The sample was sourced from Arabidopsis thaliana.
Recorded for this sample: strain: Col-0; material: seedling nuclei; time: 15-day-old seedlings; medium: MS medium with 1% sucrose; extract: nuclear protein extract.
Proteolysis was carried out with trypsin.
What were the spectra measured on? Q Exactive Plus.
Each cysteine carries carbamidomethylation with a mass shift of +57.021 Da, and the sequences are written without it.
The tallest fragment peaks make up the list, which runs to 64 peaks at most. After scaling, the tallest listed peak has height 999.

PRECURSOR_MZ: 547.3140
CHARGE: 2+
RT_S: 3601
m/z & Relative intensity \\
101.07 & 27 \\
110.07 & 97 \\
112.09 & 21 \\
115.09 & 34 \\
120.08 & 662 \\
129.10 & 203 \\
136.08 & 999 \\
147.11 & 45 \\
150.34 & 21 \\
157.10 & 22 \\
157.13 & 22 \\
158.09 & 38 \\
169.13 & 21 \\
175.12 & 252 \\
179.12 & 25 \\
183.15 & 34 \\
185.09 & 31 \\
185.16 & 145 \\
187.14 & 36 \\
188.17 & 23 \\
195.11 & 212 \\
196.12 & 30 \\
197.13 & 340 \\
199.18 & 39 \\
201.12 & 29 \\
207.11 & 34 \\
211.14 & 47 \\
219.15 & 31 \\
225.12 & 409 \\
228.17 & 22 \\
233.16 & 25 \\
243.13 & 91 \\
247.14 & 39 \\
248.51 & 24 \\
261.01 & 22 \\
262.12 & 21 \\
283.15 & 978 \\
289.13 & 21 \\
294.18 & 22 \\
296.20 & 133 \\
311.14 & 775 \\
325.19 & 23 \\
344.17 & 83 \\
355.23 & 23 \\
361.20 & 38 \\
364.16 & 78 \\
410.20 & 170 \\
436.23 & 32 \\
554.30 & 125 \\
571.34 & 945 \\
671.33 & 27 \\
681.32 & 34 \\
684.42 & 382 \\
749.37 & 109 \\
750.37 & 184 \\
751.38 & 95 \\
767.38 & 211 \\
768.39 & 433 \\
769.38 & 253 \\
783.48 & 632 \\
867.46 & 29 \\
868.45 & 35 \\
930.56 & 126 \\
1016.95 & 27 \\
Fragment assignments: y1 +R = 175.12, y2 +W = 361.20, y4 +PL = 571.34, y5 +I = 684.42, y6 +V = 783.48, y7 +F = 930.56, b2 +YF = 311.14, b3 +V = 410.20, y1-NH3 = 158.09, y2-NH3 = 344.17, y4-NH3 = 554.30, a2 = 283.15, internal IP-CO = 183.15, internal IP = 211.14, internal FV-CO = 219.15, internal FV = 247.14, immonium R-NH3 = 112.09, immonium F = 120.08, immonium Y = 136.08
Possible peptides: {"YFVIPLWR": 0.99}
Error: +1.3 ppm; Cleavages seen: 6 of 7; Neutral mass: 1092.613 Da